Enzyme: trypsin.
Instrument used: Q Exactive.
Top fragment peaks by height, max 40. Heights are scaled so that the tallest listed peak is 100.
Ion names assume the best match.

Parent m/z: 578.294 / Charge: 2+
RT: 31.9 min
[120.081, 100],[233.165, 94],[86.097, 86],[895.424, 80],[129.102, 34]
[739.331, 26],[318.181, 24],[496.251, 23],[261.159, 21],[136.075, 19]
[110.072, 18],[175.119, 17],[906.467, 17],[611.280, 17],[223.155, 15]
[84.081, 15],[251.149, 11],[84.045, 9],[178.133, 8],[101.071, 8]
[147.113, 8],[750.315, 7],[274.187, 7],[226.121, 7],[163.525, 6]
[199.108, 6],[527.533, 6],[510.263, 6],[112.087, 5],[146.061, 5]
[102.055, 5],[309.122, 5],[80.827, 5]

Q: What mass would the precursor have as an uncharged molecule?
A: It comes to 1154.573 Da, via (m/z − 1.00728) × 2.

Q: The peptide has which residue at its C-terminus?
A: That is arginine (R).

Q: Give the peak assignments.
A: [(175.12, "y1"), (496.25, "y4"), (611.28, "y5"), (739.33, "y6"), (895.42, "y8"), (261.16, "b2"), (318.18, "b3"), (233.17, "a2"), (84.05, "Q-NH3 immonium"), (86.10, "L/I immonium"), (101.07, "Q immonium"), (112.09, "R-NH3 immonium"), (120.08, "F immonium"), (136.08, "Y immonium")]

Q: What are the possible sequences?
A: FIGVQDSAYR
Confidence: 99%
Lower-ranked matches: none in contention

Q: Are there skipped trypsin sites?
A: No, none.

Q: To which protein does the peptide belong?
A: MICOS complex subunit MIC60 (LOC103516929, A0A3Q0J999), residues 287 to 296.

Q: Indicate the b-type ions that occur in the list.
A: b2 and b3.